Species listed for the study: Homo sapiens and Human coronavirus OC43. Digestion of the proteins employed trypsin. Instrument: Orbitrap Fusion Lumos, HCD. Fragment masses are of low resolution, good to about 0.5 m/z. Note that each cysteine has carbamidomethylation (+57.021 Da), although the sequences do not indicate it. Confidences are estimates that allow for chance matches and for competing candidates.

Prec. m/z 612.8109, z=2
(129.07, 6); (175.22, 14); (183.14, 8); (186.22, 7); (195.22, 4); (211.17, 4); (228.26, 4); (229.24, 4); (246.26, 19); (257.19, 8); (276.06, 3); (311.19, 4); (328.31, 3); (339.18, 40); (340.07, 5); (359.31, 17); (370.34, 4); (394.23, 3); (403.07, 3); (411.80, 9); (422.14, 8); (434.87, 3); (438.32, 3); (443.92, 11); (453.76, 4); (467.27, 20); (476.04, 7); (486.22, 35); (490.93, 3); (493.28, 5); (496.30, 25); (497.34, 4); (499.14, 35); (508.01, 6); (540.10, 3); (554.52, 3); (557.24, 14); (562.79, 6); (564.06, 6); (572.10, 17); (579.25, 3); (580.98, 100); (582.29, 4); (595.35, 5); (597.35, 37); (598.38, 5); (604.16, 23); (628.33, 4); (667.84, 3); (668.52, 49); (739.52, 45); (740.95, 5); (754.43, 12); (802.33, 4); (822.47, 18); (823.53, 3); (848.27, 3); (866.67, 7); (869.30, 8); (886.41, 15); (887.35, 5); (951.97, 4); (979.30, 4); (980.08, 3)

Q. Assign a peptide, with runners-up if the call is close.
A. (pyro)-QVQM(ox)AATHIAR (prob. 99%)

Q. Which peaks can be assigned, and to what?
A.
y1	175.22
a2	183.14
b2	211.17
y2-H2O	228.26
y2	246.26
a3	311.19
b3	339.18
y3	359.31
y8(2+)	443.92
b4	486.22
y4	496.30
y4 iso1	497.34
b5	557.24
y5-H2O	579.25
y5	597.35
y5 iso1	598.38
parent-H2O(2+)	604.16
b6	628.33
y6	668.52
y7	739.52
b8-H2O	848.27
y8	886.41
y8 iso1	887.35